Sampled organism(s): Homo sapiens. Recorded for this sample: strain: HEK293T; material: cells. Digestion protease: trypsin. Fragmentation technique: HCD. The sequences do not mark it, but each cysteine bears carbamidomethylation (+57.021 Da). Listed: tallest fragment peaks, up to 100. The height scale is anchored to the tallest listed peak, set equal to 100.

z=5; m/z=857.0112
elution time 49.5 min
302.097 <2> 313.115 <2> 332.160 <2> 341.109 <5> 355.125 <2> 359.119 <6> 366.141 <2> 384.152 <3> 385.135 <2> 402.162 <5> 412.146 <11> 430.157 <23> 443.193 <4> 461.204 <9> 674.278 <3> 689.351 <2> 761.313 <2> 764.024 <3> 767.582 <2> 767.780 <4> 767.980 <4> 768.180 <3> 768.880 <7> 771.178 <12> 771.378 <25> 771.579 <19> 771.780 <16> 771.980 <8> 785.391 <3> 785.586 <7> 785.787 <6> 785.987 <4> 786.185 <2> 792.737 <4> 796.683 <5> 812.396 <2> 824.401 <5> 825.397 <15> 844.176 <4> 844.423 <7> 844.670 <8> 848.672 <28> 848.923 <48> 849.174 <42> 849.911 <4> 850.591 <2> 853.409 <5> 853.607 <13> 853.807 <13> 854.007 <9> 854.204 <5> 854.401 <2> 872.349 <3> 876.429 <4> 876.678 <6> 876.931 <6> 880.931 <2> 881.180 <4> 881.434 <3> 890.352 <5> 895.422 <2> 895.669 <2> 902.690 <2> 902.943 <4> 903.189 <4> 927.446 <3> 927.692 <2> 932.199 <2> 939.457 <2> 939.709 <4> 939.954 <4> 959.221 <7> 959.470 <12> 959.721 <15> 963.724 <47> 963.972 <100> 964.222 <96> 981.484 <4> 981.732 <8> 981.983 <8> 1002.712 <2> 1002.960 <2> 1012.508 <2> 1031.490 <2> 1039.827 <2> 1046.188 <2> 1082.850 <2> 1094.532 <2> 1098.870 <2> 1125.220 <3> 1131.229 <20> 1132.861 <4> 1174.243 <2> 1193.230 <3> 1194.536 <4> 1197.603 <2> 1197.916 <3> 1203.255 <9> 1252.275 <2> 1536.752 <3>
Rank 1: GEGDAPFSEPGTTSTQRPSSPETATKQPSSPYEDKDKDKK
Chance of being right: 0.90
Runners-up: none found
Formula: C180H282N50O71; Calculated mass: 4279.9993 Da; Error: +4.7 ppm; Intensity explained: 19%; Protein match: Serine/arginine repetitive matrix protein 2 (SRRM2, Q9UQ35); Taxon: Homo sapiens; Measured neutral mass: 4280.020 Da
Matched peaks: 341.109 is b_4-18; 359.119 is b_4; 402.162 is a_5; 412.146 is b_5-18; 430.157 is b_5; 674.278 is b_7; 689.351 is y_18^3+; 761.313 is b_8; 768.880 is y_13^2+; 824.401 is y_14-17^2+; 853.409 is precursor-18^5+; 853.607 is precursor-17^5+; 853.807 is precursor-17^5+ iso1; 854.007 is precursor-17^5+ iso2; 854.204 is precursor-17^5+ iso3; 872.349 is b_9-18; 890.352 is b_9; 1012.508 is y_27^3+; 1046.188 is y_28^3+; 1098.870 is y_30^3+; 1131.229 is y_31^3+; 1174.243 is y_32^3+; 1194.536 is b_24^2+; 1203.255 is y_33^3+; 1252.275 is y_34^3+; 1536.752 is y_13